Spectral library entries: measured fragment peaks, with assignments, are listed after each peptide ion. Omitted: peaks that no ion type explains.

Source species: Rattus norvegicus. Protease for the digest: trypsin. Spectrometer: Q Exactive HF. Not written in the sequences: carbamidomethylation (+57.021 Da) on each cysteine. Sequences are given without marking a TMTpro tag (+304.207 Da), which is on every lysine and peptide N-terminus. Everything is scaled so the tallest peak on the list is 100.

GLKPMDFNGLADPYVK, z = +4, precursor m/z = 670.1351
120.081	31.71 = immonium F
136.076	12.19 = immonium Y
185.092	3.00 = internal DP-CO
213.087	3.26 = internal DP
233.128	20.18 = internal PY-CO
261.123	13.83 = internal PY
305.214	7.21 = intact tag
344.127	6.27 = internal PMD
360.192	2.38 = internal PYV
376.150	3.55 = internal DPY
451.320	65.97 = y1
475.320	3.65 = b2
550.388	43.92 = y2
605.239	2.68 = internal PMDFN
662.260	3.16 = internal PMDFNG
713.452	22.60 = y3
810.504	48.61 = y4
879.627	5.47 = a3
907.621	61.08 = b3
925.530	3.92 = y5
996.569	2.61 = y6
1107.721	2.97 = a5
1135.714	11.54 = b5
1250.742	52.59 = b6
1369.819	3.48 = a7
1397.810	18.23 = b7
1483.857	4.00 = a8
1511.853	26.10 = b8
1540.882	4.20 = a9
1550.859	8.61 = b9-H2O
1568.874	100.00 = b9
1653.964	10.08 = a10
1681.959	14.97 = b10
1752.996	7.90 = b11
1850.999	4.63 = b12-NH3
1868.022	29.66 = b12
Certainty: 99%

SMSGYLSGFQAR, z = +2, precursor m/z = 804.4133
112.087	1.10 = immonium R-NH3
120.081	6.44 = immonium F
136.076	3.19 = immonium Y
158.092	2.24 = y1-NH3
175.119	9.85 = y1
246.156	1.08 = y2
305.215	9.12 = intact tag
374.214	1.18 = y3
392.247	5.00 = b1
523.288	2.26 = b2
578.303	2.15 = y5
610.319	2.27 = b3
665.337	3.23 = y6
667.341	3.80 = b4
802.408	2.53 = a5
830.404	9.55 = b5
915.492	1.53 = a6
941.482	1.95 = y8
943.488	5.13 = b6
998.506	5.05 = y9
1030.521	2.89 = b7
1085.538	6.31 = y10
1087.543	5.74 = b8
1206.613	1.66 = a9
1216.578	7.53 = y11
1234.611	2.62 = b9
1362.671	1.17 = b10
1607.811	100.00 = parent
Certainty: 99%

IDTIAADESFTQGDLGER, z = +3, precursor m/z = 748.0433
120.081	34.11 = immonium F
158.092	3.68 = y1-NH3
175.119	22.55 = y1
258.109	11.15 = internal AAD
305.215	10.35 = intact tag
344.157	3.09 = y3-NH3
361.183	11.74 = y3
390.304	4.03 = a1
418.299	16.17 = b1
474.267	36.50 = y4
533.324	21.80 = b2
589.294	4.90 = y5
606.379	3.54 = a3
616.364	21.25 = b3-H2O
634.374	100.00 = b3
646.316	38.55 = y6
729.447	16.83 = b4-H2O
756.363	3.43 = y7-H2O
757.347	9.81 = y7-NH3
774.375	10.13 = y7
818.495	36.50 = b5
875.422	17.83 = y8
889.533	8.12 = b6
1004.559	18.86 = b7
1221.540	3.59 = y11-NH3
Certainty: 99%